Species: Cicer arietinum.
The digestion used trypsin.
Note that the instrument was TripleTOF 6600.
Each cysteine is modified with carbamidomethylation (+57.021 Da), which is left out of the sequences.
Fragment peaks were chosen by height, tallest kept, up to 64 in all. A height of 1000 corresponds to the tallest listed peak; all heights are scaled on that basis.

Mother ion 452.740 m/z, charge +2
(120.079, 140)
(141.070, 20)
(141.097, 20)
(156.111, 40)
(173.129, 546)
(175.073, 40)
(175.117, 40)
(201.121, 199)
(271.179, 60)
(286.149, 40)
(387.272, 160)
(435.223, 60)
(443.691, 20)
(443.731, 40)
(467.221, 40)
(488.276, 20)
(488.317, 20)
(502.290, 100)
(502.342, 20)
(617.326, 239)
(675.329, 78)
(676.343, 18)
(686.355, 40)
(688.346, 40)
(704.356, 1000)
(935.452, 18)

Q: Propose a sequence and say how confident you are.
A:
* SLSDDVLR, probability 99%

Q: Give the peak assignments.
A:
| m/z | ion |
|---|---|
| 173.129 | a2 |
| 175.117 | y1 |
| 201.121 | b2 |
| 271.179 | y2-NH3 |
| 387.272 | y3 |
| 443.731 | precursor-H2O++ |
| 502.290 | y4 |
| 617.326 | y5 |
| 686.355 | y6-H2O |
| 704.356 | y6 |

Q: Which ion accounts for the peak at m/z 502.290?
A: The m/z 502.290 peak is y4, meaning the last 4 residues (DVLR), charge 1+.

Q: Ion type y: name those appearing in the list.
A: y1, y3, y4, y5 and y6.